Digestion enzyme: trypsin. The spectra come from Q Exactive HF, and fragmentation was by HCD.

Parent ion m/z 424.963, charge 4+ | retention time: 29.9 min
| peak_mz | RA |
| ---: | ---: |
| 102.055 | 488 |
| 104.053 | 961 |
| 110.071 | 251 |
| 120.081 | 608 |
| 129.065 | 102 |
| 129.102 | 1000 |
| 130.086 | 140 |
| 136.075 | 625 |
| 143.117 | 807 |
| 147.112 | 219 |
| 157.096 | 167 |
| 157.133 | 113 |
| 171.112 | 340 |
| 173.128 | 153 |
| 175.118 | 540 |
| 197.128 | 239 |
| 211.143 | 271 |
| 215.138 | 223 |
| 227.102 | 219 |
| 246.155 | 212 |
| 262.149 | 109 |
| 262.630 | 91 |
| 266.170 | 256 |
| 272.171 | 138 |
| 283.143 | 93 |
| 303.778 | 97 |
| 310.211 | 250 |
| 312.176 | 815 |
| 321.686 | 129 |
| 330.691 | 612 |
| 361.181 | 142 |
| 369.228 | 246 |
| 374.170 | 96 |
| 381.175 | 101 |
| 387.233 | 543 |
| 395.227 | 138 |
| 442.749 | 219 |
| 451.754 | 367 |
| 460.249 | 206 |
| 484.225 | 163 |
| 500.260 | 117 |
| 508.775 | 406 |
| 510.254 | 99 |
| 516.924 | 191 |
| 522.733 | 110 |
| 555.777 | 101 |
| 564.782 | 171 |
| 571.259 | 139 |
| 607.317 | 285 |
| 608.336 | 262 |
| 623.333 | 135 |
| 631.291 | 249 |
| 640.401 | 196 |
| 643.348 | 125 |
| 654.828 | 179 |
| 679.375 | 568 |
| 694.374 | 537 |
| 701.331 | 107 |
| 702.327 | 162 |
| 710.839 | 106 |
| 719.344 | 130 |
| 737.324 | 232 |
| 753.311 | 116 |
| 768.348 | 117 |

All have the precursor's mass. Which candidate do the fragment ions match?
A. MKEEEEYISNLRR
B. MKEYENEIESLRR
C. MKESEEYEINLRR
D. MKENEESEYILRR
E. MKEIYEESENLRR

B
The b and y ions that match come to 3 for A, 8 for B, 3 for C, 3 for D and 3 for E.

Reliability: near certain
Fragment assignments: 102.06 -> immonium E, 104.05 -> immonium M, 136.08 -> immonium Y, 175.12 -> y1, 266.17 -> y4++, 321.69 -> y5-H2O++, 330.69 -> y5++, 387.23 -> y6++, 442.75 -> y7-H2O++, 451.75 -> y7++, 500.26 -> y8-NH3++, 508.78 -> y8++, 564.78 -> y9-NH3++, 643.35 -> y5-NH3, 654.83 -> y10++, 710.84 -> y11-NH3++, 719.34 -> y11++